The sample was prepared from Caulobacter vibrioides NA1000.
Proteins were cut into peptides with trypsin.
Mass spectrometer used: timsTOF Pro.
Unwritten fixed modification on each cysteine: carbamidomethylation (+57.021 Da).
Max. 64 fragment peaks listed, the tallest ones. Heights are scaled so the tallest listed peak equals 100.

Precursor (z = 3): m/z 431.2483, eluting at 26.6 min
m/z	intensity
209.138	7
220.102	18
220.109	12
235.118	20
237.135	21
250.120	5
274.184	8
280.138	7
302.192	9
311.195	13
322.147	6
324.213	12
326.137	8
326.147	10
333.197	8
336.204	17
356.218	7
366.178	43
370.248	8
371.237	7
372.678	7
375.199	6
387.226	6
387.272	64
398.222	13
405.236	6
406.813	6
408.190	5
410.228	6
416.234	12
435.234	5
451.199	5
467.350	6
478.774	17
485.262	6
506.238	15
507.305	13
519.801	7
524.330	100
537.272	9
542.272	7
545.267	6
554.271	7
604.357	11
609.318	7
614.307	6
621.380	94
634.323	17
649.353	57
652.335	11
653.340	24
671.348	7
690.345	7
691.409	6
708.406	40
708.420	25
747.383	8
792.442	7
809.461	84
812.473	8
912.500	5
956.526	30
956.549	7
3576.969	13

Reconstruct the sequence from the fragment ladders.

A neutral mass of 1290.723 Da follows from the precursor at m/z 431.2483 with charge 3+.

The y ladder begins at 19.018 (water plus a proton) and is read from the C-terminus:
y2 274.184: +255.166 = a gap, perhaps R + V
y3 387.272: +113.088 = L/I
y4 524.330: +137.058 = H
y5 621.380: +97.050 = P
y6 708.420: +87.040 = S
y7 809.461: +101.041 = T
y8 956.526: +147.065 = F
What remains between the final y ion and the whole peptide (MH+)? 335.20 = residues not identified by this step

We read the b series from the N-terminus, starting from a proton (1.007):
b2 237.135: +236.128 = a gap, perhaps H + V
b3 336.204: +99.069 = V
b 671.348: +335.144 = residues not identified by this step

Reading, N- to C-terminus: {236.128}VFTSPHL{255.166} (unresolved stretches are given as masses). L = Leu or Ile.

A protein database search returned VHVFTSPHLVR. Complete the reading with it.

236.128: VH, 236.127 by calculation
255.166: VR, 255.170 by calculation
The whole peptide comes to 1290.720 Da, against 1290.723 measured.

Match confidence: very strong
Peak assignments: 209.14 (a2+); 235.12 (PH internal); 237.14 (b2+); 274.18 (y2+); 311.20 (y5++); 336.20 (b3+); 370.25 (y3-NH3+); 387.27 (y3+); 398.22 (y10+++); 405.24 (y7++); 435.23 (SPHL internal); 478.77 (y8++); 507.31 (y4-NH3+); 524.33 (y4+); 604.36 (y5-NH3+); 621.38 (y5+); 653.34 (b6-H2O+); 671.35 (b6+); 708.42 (y6+); 792.44 (y7-NH3+); 809.46 (y7+); 956.53 (y8+)